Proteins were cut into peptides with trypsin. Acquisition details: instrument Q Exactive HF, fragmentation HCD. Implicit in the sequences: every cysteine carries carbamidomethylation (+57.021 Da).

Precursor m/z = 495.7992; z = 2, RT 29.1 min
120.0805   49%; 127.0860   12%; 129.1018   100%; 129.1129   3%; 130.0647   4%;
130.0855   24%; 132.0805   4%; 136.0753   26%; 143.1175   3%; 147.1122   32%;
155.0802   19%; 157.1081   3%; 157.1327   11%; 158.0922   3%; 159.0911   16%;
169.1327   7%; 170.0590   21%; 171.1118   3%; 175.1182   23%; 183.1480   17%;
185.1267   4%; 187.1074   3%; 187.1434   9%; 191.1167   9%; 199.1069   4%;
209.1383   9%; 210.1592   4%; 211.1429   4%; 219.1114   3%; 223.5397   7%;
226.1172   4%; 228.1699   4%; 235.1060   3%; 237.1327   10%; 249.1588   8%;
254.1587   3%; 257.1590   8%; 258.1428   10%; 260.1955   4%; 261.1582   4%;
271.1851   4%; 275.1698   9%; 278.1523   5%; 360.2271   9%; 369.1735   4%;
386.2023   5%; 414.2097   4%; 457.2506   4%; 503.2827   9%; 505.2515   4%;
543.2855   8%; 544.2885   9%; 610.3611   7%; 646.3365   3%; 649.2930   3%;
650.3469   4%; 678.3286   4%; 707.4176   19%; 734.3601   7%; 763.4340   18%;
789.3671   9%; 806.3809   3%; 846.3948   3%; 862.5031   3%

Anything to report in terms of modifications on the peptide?
Modifications to report: none.

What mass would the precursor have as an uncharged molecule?
989.584 Da = 2 × (m/z − 1.00728).

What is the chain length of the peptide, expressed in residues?
The peptide has 8 residues.

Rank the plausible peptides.
KVLFVEQK, 99%

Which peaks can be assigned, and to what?
y1 = 147.11, y2 = 275.17, y4 = 503.28, y5 = 650.35, y6 = 763.43, y7 = 862.50, b2 = 228.17, y1-18 = 129.10, y1-17 = 130.09, y2-18 = 257.16, y2-17 = 258.14, y3-18 = 386.20, b2-18 = 210.16, b2-17 = 211.14, internal VLF = 360.23, Imm-F = 120.08

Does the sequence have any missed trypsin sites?
Missed sites: 1, after K1.

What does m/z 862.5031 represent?
It is y7 at m/z 862.5031: the last 7 residues (VLFVEQK), charge 1+.

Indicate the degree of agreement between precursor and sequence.
Using the theoretical m/z of 495.8028, one obtains an error of -7.2 ppm.

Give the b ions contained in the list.
b2.